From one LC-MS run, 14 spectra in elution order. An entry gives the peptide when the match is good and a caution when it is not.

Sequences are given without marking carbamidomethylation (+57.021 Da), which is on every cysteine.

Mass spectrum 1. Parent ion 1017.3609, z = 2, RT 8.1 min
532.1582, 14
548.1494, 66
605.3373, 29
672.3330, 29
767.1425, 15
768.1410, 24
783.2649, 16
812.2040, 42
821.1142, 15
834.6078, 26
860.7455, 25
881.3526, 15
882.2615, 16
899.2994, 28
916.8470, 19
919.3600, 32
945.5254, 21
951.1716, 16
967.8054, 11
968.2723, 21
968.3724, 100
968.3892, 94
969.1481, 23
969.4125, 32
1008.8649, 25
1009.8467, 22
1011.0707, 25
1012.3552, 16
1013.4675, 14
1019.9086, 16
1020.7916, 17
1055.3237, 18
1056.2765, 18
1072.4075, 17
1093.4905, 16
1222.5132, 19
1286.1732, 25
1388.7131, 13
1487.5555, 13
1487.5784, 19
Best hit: HQS(ph)DPS(ph)EDEDERSSQK
Certainty: highly likely
PTMs: phosphorylation on S3 and phosphorylation on S6; Chemical formula: C72H114N24O41P2; Protein: Serine/threonine-protein kinase Sgk3 (SGK3, Q96BR1); Location: 124-139
Ions assigned:
m/z 548.1494: b4
m/z 605.3373: y5
m/z 812.2040: b6
m/z 968.3724: parent-H3PO4(2+)
m/z 1008.8649: parent-NH3(2+)
m/z 1056.2765: b8
m/z 1093.4905: y9
m/z 1222.5132: y10

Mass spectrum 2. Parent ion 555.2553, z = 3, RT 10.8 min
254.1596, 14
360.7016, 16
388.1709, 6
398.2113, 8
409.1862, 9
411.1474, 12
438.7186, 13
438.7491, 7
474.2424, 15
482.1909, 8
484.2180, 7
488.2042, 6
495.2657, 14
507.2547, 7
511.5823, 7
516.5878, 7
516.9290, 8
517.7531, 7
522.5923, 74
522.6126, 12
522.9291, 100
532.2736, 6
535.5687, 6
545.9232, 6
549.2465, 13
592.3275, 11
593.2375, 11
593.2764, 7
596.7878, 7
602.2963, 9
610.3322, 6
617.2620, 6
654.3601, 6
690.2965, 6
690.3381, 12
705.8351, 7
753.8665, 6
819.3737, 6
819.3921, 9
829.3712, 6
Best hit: RPLS(ph)SSHEASEGQAK
Certainty: about even
Also possible: RPLSSS(ph)HEASEGQAK (less likely); RPLSS(ph)SHEASEGQAK (less likely)
Positional isomers that this scan does not fully resolve.
Protein: Phosphatase and actin regulator 4 (PHACTR4, Q8IZ21); Location: 173-187
Ions assigned (first sequence):
m/z 254.1596: b2
m/z 438.7186: b8-H3PO4(2+)
m/z 474.2424: b9-H3PO4(2+)
m/z 517.7531: b10-H3PO4(2+)
m/z 522.5923: parent-H3PO4(3+)
m/z 522.9291: parent-H3PO4(3+) M+1
m/z 532.2736: y5
m/z 549.2465: parent-H2O(3+)
m/z 610.3322: b6-H3PO4
m/z 690.2965: b6-H2O
m/z 690.3381: y7
m/z 819.3921: y8

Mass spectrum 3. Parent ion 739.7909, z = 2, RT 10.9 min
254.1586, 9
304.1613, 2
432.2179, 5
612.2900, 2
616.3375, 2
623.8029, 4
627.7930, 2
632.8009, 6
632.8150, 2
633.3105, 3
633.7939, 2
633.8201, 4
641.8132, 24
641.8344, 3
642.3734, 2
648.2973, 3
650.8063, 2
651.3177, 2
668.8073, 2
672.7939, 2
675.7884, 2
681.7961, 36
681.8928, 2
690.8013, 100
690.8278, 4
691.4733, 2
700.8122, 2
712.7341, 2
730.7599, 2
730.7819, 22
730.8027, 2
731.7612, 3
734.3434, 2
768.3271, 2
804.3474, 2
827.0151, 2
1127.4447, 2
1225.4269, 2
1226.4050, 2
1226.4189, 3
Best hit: RPGS(ph)VSS(ph)TDQER
Certainty: about even
Also possible: RPGS(ph)VS(ph)STDQER (less likely); RPGS(ph)VSST(ph)DQER (less likely)
Positional isomers that this scan does not fully resolve.
Protein: Probable E3 ubiquitin-protein ligase IRF2BPL (IRF2BPL, Q9H1B7); Location: 331-342
Ions assigned (first sequence):
m/z 254.1586: b2
m/z 304.1613: y2
m/z 432.2179: y3
m/z 648.2973: y5
m/z 690.8013: parent-H3PO4(2+)
m/z 730.7819: parent-H2O(2+)
m/z 804.3474: y7-H3PO4
m/z 1127.4447: y10-H3PO4
m/z 1225.4269: y10

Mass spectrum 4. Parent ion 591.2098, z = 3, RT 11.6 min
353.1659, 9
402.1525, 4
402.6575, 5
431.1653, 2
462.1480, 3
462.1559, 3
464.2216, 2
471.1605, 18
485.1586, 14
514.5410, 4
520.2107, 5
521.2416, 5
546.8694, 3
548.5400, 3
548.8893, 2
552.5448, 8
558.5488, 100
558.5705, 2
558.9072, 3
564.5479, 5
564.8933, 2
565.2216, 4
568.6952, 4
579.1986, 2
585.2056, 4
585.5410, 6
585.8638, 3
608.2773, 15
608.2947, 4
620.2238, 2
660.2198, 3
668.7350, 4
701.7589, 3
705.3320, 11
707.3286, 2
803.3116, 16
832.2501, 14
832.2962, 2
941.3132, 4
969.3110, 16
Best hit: DRDY(ph)SDHPSGGS(ph)YR
Certainty: highly likely
PTMs: phosphorylation on Y4 and phosphorylation on S12; Chemical formula: C66H96N22O32P2
Ions assigned:
m/z 353.1659: y7-H3PO4(2+)
m/z 464.2216: y4-H3PO4
m/z 485.1586: b7(2+)
m/z 521.2416: y5-H3PO4
m/z 558.5488: parent-H3PO4(3+)
m/z 585.2056: parent-H2O(3+)
m/z 585.5410: parent-H2O(3+) M+1
m/z 608.2773: y6-H3PO4
m/z 668.7350: b12-H3PO4(2+)
m/z 701.7589: y12-H3PO4(2+)
m/z 705.3320: y7-H3PO4
m/z 803.3116: y7
m/z 832.2501: b6
m/z 941.3132: a7
m/z 969.3110: b7

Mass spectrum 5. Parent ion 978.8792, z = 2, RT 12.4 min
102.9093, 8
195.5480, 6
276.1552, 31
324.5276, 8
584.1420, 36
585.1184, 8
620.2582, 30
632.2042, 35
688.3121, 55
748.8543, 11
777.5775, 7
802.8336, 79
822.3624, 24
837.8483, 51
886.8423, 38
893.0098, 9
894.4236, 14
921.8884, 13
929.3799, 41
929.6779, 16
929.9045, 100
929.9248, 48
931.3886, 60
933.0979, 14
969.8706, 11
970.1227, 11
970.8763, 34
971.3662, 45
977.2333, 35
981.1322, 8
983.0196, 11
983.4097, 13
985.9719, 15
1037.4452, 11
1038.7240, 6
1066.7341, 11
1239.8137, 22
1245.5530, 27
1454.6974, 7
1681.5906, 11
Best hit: ANS(ph)DDERPVASDNDDEK
Certainty: highly likely
PTMs: phosphorylation on S3; Chemical formula: C72H114N23O39P; Protein: RNA polymerase-associated protein LEO1 (LEO1, Q8WVC0); Location: 210-226
Ions assigned:
m/z 276.1552: y2
m/z 620.2582: y5
m/z 802.8336: y14(2+)
m/z 969.8706: parent-H2O(2+)
m/z 1037.4452: b10-H3PO4
m/z 1245.5530: y11
m/z 1681.5906: b15

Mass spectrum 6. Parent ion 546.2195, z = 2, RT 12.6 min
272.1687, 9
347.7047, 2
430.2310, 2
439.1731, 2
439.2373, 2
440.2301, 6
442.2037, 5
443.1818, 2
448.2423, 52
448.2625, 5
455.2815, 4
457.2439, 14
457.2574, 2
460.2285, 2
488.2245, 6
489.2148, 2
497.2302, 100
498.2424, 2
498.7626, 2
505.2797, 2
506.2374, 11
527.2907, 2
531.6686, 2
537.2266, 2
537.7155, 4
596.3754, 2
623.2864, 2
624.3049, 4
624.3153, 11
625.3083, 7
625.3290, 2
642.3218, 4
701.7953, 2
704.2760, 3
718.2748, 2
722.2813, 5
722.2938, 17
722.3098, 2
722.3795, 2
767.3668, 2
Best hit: RSES(ph)LS(ph)PR
Certainty: about even
Also possible: RS(ph)ESLS(ph)PR (less likely)
Positional isomers that this scan does not fully resolve.
Protein: Protein SCAF11 (SCAF11, Q99590); Location: 877-884
Ions assigned (first sequence):
m/z 272.1687: y2
m/z 439.1731: y3
m/z 442.2037: b4-H3PO4
m/z 497.2302: parent-H3PO4(2+)
m/z 722.2813: b6-H3PO4

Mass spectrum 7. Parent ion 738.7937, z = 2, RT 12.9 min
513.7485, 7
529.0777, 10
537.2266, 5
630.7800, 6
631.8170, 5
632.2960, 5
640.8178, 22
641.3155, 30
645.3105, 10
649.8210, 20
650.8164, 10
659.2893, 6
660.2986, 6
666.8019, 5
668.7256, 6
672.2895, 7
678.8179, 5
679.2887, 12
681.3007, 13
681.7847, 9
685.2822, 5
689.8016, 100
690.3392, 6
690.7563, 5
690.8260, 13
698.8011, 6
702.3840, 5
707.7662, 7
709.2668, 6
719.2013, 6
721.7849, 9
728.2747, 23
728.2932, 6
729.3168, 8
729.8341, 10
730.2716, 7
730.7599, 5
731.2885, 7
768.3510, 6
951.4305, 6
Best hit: S(ph)RSTTAHS(ph)WQR
Certainty: less likely
Also possible: SRS(ph)TTAHS(ph)WQR (less likely)
Positional isomers that this scan does not fully resolve.
Ions assigned (first sequence):
m/z 689.8016: parent-H3PO4(2+)
m/z 730.2716: parent-NH3(2+)

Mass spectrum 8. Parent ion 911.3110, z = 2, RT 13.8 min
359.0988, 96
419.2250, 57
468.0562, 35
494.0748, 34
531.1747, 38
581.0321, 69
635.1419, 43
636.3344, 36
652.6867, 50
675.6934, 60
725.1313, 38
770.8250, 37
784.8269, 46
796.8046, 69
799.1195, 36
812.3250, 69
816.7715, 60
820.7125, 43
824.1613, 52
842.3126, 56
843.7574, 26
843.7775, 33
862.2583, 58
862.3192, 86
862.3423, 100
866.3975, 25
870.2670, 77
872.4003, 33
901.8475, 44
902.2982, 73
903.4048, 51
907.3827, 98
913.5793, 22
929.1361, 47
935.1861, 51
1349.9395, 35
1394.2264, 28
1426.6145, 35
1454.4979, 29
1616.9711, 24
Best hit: TYAS(ph)GYAHY(ph)EEQEN
Certainty: less likely
Also possible: TYAS(ph)GY(ph)AHYEEQEN (less likely); TYASGY(ph)AHY(ph)EEQEN (less likely); TY(ph)AS(ph)GYAHYEEQEN (less likely)
Positional isomers that this scan does not fully resolve.
Ions assigned (first sequence):
m/z 862.3192: parent-H3PO4(2+)
m/z 902.2982: parent-H2O(2+)

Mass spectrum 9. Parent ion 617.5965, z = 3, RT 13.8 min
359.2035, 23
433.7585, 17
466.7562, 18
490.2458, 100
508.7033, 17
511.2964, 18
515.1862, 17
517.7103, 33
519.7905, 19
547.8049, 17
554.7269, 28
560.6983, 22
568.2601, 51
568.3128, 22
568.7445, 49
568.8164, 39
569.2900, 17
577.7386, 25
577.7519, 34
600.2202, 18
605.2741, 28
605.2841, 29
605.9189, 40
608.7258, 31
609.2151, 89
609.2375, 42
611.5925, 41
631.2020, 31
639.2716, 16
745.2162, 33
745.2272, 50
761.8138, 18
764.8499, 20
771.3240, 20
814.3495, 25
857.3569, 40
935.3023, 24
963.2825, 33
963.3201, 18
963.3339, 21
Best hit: HSSPTEERDEPAY(ph)PR
Certainty: about even
Also possible: HSS(ph)PTEERDEPAYPR (less likely)
Positional isomers that this scan does not fully resolve.
Ions assigned (first sequence):
m/z 611.5925: parent-H2O(3+)
m/z 639.2716: b6
m/z 761.8138: y12-NH3(2+)
m/z 857.3569: y14(2+)

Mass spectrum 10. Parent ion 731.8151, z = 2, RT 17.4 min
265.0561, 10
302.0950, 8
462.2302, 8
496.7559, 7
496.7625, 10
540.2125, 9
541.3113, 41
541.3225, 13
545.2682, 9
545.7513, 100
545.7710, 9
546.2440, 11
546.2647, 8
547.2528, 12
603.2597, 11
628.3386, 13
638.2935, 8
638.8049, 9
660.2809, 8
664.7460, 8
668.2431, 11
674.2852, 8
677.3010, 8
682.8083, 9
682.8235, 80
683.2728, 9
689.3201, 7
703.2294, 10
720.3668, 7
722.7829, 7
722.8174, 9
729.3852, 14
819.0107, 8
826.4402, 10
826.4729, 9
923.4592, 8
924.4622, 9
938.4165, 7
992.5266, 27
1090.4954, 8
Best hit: ADADPS(ph)PTSPPTAR
Certainty: highly likely
PTMs: phosphorylation on S6; Chemical formula: C57H92N17O26P; Protein: Uridine-cytidine kinase-like 1 (UCKL1, Q9NWZ5); Location: 8-21
Ions assigned:
m/z 265.0561: int. PS(ph)
m/z 302.0950: int. DAD
m/z 496.7625: y10-H3PO4(2+)
m/z 541.3113: y5
m/z 545.7513: y10(2+)
m/z 603.2597: y11(2+)
m/z 628.3386: y6
m/z 682.8235: parent-H3PO4(2+)
m/z 722.8174: parent-H2O(2+)
m/z 729.3852: y7
m/z 826.4402: y8
m/z 992.5266: y10-H3PO4
m/z 1090.4954: y10

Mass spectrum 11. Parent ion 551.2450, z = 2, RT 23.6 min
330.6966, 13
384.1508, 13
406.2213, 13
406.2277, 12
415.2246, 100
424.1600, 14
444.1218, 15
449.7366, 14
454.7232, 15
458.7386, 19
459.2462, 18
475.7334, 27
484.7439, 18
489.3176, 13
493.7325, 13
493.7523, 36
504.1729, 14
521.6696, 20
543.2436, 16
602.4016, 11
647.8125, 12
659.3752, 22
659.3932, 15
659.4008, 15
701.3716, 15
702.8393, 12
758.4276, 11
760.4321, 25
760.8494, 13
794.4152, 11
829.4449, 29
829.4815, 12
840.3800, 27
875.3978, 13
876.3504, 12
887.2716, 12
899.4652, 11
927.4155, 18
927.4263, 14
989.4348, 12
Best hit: SSS(ph)TGNLLDK
Certainty: more likely than not
Also possible: SSST(ph)GNLLDK (less likely)
Positional isomers that this scan does not fully resolve.
Protein: BAR/IMD domain-containing adapter protein 2 (BAIAP2, Q9UQB8); Location: 452-461
Ions assigned (first sequence):
m/z 415.2246: y8-H3PO4(2+)
m/z 458.7386: y9-H3PO4(2+)
m/z 659.3752: y6
m/z 760.4321: y7
m/z 829.4449: y8-H3PO4
m/z 927.4155: y8

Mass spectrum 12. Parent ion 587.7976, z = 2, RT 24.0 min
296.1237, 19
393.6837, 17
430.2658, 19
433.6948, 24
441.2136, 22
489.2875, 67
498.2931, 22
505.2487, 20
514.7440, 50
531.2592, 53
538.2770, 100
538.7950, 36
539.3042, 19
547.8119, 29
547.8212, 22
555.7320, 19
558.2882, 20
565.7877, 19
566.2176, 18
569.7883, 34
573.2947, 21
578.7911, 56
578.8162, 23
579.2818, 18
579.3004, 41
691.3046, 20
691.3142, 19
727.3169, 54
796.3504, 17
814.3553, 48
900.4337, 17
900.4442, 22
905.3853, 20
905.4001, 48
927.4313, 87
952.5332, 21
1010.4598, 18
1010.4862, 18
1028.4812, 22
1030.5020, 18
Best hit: IRVDY(ph)SITK
Certainty: almost certain
PTMs: phosphorylation on Y5; Chemical formula: C49H84N13O18P; Protein: Transformer-2 protein homolog alpha (TRA2A, Q13595); Location: 190-198
Ions assigned:
m/z 430.2658: y4-H2O
m/z 514.7440: b8(2+)
m/z 531.2592: y8(2+)
m/z 578.7911: parent-H2O(2+)
m/z 579.2818: parent-NH3(2+)
m/z 691.3046: y5
m/z 727.3169: b5
m/z 814.3553: b6
m/z 905.4001: y7
m/z 927.4313: b7
m/z 1028.4812: b8

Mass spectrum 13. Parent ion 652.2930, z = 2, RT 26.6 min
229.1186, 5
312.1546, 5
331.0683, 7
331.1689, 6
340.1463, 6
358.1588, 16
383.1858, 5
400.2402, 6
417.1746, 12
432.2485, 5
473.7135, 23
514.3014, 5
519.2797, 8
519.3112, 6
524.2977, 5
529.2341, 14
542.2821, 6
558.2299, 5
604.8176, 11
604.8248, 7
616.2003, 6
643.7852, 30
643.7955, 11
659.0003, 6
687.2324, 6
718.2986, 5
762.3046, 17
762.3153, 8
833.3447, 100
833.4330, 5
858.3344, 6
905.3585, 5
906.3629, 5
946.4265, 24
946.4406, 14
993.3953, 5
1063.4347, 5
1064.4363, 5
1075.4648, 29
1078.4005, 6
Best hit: EVEIAY(ph)SDVAK
Certainty: almost certain
PTMs: phosphorylation on Y6; Chemical formula: C54H87N12O23P; Protein: Chloride intracellular channel protein 4 (CLIC4, Q9Y696); Location: 239-249
Ions assigned:
m/z 229.1186: b2
m/z 331.0683: int. Y(ph)S
m/z 340.1463: b3-H2O
m/z 358.1588: b3
m/z 417.1746: y7(2+)
m/z 432.2485: y4
m/z 473.7135: y8(2+)
m/z 519.2797: y5
m/z 529.2341: y9-H2O(2+)
m/z 542.2821: b5
m/z 643.7852: parent-NH3(2+)
m/z 762.3046: y6
m/z 833.3447: y7
m/z 946.4265: y8
m/z 1075.4648: y9

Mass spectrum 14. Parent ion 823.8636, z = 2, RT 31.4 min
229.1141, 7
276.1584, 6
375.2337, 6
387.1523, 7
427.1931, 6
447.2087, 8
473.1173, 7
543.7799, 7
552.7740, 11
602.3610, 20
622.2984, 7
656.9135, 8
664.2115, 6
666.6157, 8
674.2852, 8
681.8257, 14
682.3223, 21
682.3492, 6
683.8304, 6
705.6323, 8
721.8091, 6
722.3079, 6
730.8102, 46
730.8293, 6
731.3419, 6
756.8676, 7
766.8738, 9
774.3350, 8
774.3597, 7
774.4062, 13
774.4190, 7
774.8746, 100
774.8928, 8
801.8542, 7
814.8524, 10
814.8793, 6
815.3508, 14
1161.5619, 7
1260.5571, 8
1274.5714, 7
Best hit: SVGGSGGGS(ph)FGDNLVTR
Certainty: highly likely
PTMs: phosphorylation on S9; Chemical formula: C64H104N21O28P; Protein: Prelamin-A/C (LMNA, P02545); Location: 628-644
Ions assigned:
m/z 375.2337: y3
m/z 427.1931: b6-H2O
m/z 552.7740: y11-H3PO4(2+)
m/z 602.3610: y5
m/z 681.8257: y15-H3PO4(2+)
m/z 682.3223: y15-H3PO4(2+) M+1
m/z 721.8091: y15-H2O(2+)
m/z 722.3079: y15-NH3(2+)
m/z 730.8102: y15(2+)
m/z 774.4062: y7
m/z 774.8746: parent-H3PO4(2+)
m/z 814.8524: parent-H2O(2+)
m/z 815.3508: parent-NH3(2+)
m/z 1161.5619: y12-H3PO4

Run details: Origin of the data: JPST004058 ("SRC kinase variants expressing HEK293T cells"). The analysed material came from Homo sapiens. Lysate digested with EasyPep Mini kit; phosphopeptides enriched with High-Select TiO2 kit; LC-MS/MS. Conditions of this sample: strain: HEK293T; material: cell lysate; extract: TiO2 phosphopeptide enrichment. Enzymatic digestion was performed using trypsin.